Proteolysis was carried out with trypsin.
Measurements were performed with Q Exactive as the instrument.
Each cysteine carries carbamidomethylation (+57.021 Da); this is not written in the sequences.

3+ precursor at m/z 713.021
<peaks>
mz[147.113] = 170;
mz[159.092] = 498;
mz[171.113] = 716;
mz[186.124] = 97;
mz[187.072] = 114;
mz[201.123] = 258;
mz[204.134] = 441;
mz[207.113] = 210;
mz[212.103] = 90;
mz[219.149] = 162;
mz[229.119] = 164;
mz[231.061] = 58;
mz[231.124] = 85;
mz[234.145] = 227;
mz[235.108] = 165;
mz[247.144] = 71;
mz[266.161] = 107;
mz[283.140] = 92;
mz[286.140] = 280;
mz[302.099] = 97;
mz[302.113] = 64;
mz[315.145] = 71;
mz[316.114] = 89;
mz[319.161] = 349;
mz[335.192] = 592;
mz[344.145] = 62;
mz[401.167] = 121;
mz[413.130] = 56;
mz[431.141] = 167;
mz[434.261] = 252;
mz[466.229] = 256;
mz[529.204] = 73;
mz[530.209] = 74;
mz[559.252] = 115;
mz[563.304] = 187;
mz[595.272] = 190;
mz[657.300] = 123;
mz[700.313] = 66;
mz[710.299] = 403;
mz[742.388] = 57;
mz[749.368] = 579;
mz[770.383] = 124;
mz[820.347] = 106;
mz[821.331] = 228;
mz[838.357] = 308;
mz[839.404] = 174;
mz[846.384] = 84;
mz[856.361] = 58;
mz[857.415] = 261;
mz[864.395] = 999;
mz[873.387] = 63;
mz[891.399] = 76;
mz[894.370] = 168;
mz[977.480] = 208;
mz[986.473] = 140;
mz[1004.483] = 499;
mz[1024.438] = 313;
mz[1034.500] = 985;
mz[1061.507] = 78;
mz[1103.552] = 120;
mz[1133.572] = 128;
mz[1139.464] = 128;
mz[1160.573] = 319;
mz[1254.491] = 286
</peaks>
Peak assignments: y1 +K (147.113) | y2 +S (234.145) | y3 +T (335.192) | y4 +V (434.261) | y5 +E (563.304) | y7 +GQ(deam) (749.368) | y8 +D (864.395) | y9 +I (977.480) | y10 +G (1034.500) | y11 +V (1133.572) | b2 +KH (266.161) | b5 +EFD (657.300) | b6 +I (770.383) | b7 +S (857.415) | b8 +F (1004.483) | b9 +V (1103.552) | b10 +G (1160.573) | y8-H2O (846.384) | b7-H2O (839.404) | b8-H2O (986.473) | a6 (742.388) | int GI (171.113) | int GQ(deam) (187.072) | int IS (201.123) | int SF-CO (207.113) | int FV-CO (219.149) | int DI (229.119) | int SF (235.108) | int FV (247.144) | int GID (286.140) | int DGQ(deam) (302.099) | int GQ(deam)E (316.114) | int DGQ(deam)E (431.141) | int HEFD (529.204)
ID: KHEFDISFVGIDGQ(deam)EVTSK, probability 98%
Chemical formula: C95H145N23O33
Matched intensity: 64%
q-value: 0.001
Precursor neutral mass: 2136.041 Da